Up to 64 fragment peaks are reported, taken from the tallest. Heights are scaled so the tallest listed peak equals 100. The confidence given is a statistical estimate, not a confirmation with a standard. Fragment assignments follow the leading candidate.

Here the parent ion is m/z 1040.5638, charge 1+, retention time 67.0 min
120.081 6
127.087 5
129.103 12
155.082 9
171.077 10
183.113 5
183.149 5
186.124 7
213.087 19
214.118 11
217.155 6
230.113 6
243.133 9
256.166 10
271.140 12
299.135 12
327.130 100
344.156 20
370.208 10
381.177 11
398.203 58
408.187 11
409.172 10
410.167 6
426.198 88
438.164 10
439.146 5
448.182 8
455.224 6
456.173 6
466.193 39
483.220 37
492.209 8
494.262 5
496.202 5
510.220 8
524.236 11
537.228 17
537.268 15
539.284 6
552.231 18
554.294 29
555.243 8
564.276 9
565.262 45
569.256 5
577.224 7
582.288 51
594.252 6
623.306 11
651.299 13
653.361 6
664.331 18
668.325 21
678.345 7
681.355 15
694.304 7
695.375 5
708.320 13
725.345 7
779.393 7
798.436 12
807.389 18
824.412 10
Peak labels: y2 217.155, y8 798.436, b2 243.133, b5 569.256, b6 668.325, b7 725.345, b8 824.412, b5-NH3 552.231, b6-NH3 651.299, b7-NH3 708.320, b8-NH3 807.389
Likeliest peptide: LEPDNVGVVV
Reliability: strong
PTMs: none
Theoretical neutral mass: 1039.5550 Da
Error: +1.5 ppm
Matched intensity: 13%
Precursor neutral mass: 1039.557 Da

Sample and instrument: Sample from Homo sapiens. Conditions of this sample: extract: HLA-I bound peptides (immunoprecipitation). Sample preparation did not include digestion with a protease. How were the spectra acquired? On Orbitrap Fusion Lumos, using HCD.